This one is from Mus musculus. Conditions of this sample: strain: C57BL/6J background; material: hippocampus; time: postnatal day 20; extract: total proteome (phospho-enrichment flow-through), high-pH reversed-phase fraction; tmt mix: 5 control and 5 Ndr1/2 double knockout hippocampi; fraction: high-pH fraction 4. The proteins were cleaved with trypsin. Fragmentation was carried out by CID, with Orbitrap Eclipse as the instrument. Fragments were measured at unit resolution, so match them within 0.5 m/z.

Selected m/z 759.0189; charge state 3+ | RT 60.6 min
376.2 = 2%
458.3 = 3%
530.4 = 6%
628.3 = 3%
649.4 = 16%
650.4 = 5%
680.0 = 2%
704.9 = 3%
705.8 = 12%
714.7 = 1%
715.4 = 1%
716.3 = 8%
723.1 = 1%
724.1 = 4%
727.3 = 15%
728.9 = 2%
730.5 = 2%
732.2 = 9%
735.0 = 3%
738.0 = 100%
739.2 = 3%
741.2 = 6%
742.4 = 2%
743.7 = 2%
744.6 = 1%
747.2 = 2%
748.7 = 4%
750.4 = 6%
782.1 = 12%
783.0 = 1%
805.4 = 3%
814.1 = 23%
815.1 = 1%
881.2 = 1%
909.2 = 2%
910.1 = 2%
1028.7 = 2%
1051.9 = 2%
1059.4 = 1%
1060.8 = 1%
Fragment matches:
458.3,b(2)+
649.4,y(5)+
650.4,y(5)+ 13C
814.1,b(12)++
Putative peptide: [TMT6plex]-IDM[Oxidation]SSNNGC[Carbamidomethyl]MRDPTLYR
Match probability: 75%
Alternative assignments: [TMT6plex]-IDMSSNNGC[Carbamidomethyl]M[Oxidation]RDPTLYR (10%)
Source protein: Bifunctional glutamate/proline--tRNA ligase (Eprs1, Q8CGC7); Residues: 342-358; Taxon: Mus musculus; Observed mass: 2274.035 Da